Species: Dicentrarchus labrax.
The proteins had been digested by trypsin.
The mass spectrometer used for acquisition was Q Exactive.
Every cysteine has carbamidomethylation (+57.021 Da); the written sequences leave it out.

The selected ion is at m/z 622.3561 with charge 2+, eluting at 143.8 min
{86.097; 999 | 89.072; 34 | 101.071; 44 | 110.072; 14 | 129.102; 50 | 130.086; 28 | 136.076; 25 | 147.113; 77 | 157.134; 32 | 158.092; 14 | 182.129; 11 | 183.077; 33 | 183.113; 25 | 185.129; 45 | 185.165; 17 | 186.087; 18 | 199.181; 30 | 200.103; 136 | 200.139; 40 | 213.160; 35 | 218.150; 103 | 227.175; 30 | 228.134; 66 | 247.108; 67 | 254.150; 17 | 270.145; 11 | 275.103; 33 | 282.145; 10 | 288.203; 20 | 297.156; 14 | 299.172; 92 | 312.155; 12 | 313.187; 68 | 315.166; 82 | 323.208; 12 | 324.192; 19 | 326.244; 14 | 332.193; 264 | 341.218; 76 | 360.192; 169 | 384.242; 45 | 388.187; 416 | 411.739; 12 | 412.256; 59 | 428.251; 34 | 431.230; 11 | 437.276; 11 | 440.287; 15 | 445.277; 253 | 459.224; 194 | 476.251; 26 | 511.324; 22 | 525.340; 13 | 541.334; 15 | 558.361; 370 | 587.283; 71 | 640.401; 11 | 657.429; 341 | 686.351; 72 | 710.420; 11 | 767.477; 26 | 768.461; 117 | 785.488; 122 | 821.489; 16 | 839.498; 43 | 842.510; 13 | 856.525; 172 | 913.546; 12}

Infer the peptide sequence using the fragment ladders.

Precursor (2+) at m/z 622.3561: neutral mass 1242.698 Da.

With water plus a proton (19.018) as the starting point, the y ladder from the C-terminus reads:
y1 147.113: +128.095 = K
y2 218.150: +71.037 = A
y3 332.193: +114.043 = N
y4 445.277: +113.084 = L/I
y5 558.361: +113.084 = L/I
y6 657.429: +99.068 = V
y7 785.488: +128.059 = Q
y8 856.525: +71.037 = A
Remaining mass between the last y ion and MH+: 387.18 = a gap of unknown composition

For the b series, read from the N-terminus and start from a proton (1.007):
b 275.103: +274.096 = a gap of unknown composition
b 388.187: +113.084 = L/I
b 459.224: +71.037 = A
b 587.283: +128.059 = Q
b 686.351: +99.068 = V

These steps get as far as [274.096 Da]LAQVLLNAK, leaving the gaps open. L = Leu or Ile.

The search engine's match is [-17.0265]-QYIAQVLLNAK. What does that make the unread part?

[-17.0265]-QY accounts for the 274.096 gap (calc. 274.095).
Total: 1242.697 Da calculated, 1242.698 Da from the precursor.

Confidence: 0.99
Peak identities:
86.097  immonium L/I
101.071  immonium Q
129.102  y1-H2O
130.086  y1-NH3
136.076  immonium Y
147.113  y1
157.134  internal IA-CO
158.092  internal NA-CO
185.129  internal IA
185.165  internal VL-CO
186.087  internal NA
199.181  internal LL-CO
200.103  internal AQ
200.139  y2-H2O
213.160  internal VL
218.150  y2
227.175  internal LL
228.134  internal QV
247.108  a2
275.103  b2
299.172  internal AQV
313.187  internal IAQ
315.166  y3-NH3
326.244  internal VLL
332.193  y3
341.218  internal QVL
360.192  a3
388.187  b3
412.256  internal IAQV
428.251  y4-NH3
431.230  a4
440.287  internal VLLN
445.277  y4
459.224  b4
476.251  internal YIAQ
541.334  y5-NH3
558.361  y5
587.283  b5
640.401  y6-NH3
657.429  y6
686.351  b6
768.461  y7-NH3
785.488  y7
839.498  y8-NH3
856.525  y8